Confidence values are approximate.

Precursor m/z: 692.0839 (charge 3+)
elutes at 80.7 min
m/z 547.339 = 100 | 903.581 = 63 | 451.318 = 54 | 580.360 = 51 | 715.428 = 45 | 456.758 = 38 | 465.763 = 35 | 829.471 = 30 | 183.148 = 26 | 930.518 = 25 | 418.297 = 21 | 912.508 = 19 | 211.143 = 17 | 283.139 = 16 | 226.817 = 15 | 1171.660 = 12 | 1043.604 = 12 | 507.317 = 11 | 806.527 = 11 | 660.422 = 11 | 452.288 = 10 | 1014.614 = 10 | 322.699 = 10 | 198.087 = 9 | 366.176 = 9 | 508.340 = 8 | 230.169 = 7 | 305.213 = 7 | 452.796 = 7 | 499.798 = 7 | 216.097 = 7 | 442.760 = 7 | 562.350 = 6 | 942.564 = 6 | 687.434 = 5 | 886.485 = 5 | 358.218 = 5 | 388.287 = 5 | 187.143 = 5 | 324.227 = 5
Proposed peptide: [+304.2071]-LEPANTLQPILEK[+304.2071] - 99%
Modified residues: a TMTpro tag on the N-terminus and a TMTpro tag on K13; Molecular formula: C82[13C]14H162N18[15N]4O27; Precursor mass error: -1.5 ppm; Matched intensity: 76%; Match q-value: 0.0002; Precursor neutral mass: 2073.230 Da
Fragment ions:
internal PI-CO: 183.148
internal NT-H2O: 198.087
internal PI: 211.143
internal NT: 216.097
internal PAN: 283.139
cleaved tag: 305.213
internal PIL: 324.227
b1: 418.297
y1: 451.318
internal LQPI: 452.288
y6-H2O^2+: 507.317
b2: 547.339
y2-H2O: 562.350
y2: 580.360
a4: 687.434
b4: 715.428
y4: 806.527
b5: 829.471
y5: 903.581
b6-H2O: 912.508
b6: 930.518
y6-NH3: 1014.614
b7: 1043.604
b8: 1171.660

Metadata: Digested with trypsin. These spectra were measured on Orbitrap Fusion Lumos.